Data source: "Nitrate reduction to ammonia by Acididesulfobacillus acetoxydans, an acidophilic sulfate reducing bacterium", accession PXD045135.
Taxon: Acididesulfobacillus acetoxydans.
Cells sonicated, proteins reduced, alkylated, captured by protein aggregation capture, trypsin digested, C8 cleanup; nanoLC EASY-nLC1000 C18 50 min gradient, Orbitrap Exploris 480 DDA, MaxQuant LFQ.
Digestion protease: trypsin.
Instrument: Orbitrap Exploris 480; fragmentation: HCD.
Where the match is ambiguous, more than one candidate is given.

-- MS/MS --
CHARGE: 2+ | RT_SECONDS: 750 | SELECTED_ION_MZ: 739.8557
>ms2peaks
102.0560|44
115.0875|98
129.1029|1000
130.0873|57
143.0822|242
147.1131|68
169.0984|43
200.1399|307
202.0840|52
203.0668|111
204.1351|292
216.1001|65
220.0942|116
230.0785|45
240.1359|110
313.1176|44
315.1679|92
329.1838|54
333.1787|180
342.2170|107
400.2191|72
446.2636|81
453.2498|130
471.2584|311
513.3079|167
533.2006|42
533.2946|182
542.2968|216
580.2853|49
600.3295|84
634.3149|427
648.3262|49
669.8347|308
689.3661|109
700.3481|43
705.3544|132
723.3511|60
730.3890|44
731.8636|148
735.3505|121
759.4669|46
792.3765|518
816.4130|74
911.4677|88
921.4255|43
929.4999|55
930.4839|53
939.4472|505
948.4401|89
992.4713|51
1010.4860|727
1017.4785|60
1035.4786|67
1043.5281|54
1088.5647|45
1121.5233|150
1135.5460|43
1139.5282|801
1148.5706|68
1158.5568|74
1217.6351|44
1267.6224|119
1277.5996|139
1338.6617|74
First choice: AAEKISESLNDTNS, good, 90%
Modified residues: none
Precursor error: +4.9 ppm
Matched intensity: 13%
Bond coverage: 9 of 13
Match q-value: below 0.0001
Ion assignments:
102.0560,immonium E
115.0875,a2
143.0822,b2
202.0840,y2-H2O
203.0668,y2-NH3
220.0942,y2
400.2191,b4
513.3079,b5
600.3295,b6
816.4130,b8
911.4677,b9-H2O
929.4999,b9
1043.5281,b10
1158.5568,b11